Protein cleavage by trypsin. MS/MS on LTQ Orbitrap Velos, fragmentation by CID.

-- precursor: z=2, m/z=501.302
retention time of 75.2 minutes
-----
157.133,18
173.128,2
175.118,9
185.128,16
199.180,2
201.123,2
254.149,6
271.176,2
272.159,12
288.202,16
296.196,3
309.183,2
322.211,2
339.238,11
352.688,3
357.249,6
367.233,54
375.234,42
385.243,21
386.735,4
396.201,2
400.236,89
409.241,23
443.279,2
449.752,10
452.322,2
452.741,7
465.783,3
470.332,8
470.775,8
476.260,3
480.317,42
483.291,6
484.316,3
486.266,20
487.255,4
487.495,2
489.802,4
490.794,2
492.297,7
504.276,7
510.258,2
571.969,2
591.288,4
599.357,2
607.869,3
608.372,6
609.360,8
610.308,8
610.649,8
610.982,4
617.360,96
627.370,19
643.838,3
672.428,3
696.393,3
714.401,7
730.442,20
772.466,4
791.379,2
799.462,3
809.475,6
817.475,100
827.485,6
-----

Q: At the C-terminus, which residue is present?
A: R, arginine.

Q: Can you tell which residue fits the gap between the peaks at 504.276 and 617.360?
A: Observed 113.084, residue mass 113.084, matched to leucine or isoleucine (L/I).

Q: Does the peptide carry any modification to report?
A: No modification to report.

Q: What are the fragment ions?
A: 175.12 [y1] | 288.20 [y2] | 375.23 [y3] | 504.28 [y4] | 617.36 [y5] | 309.18 [y5²⁺] | 730.44 [y6] | 817.48 [y7] | 409.24 [y7²⁺] | 465.78 [y8²⁺] | 185.13 [b2] | 272.16 [b3] | 385.24 [b4] | 627.37 [b6] | 714.40 [b7] | 827.49 [b8] | 271.18 [y2-NH3] | 486.27 [y4-H2O] | 799.46 [y7-H2O] | 400.24 [y7-H2O²⁺] | 254.15 [b3-H2O] | 367.23 [b4-H2O] | 480.32 [b5-H2O] | 609.36 [b6-H2O] | 696.39 [b7-H2O] | 809.48 [b8-H2O] | 157.13 [a2] | 357.25 [a4] | 492.30 [precursor-H2O²⁺] | 173.13 [internal LS-CO] | 201.12 [internal LS]

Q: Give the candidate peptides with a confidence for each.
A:
* ALSILESLR (firm)

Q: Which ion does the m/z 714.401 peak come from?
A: m/z 714.401 corresponds to b7, i.e. the first 7 residues (ALSILES), charge 1+.